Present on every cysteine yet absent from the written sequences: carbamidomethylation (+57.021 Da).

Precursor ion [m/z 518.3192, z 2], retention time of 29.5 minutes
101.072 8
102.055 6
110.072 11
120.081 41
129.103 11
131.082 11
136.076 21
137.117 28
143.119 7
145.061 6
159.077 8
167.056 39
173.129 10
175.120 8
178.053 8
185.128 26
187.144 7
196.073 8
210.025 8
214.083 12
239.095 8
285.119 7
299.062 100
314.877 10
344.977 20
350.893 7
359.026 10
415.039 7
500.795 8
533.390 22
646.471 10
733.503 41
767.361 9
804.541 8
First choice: GSSASLVLK[Label:13C(6)15N(2)]R[Label:13C(6)15N(4)]
Posterior probability: 99%
Matched intensity: 24%
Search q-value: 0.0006
From protein: Solute carrier family 25 member 3 (SLC25A3, Q00325)
Residues: 296-305
Observed mass: 1034.624 Da
Fragment annotation:
733.503	y6+
185.128	y1+
533.390	y4+
214.083	b3-H2O+
646.471	y5+
804.541	y7+
285.119	b4-H2O+
145.061	b2+

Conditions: Digestion enzyme: trypsin. Instrument and fragmentation method: Q Exactive, HCD.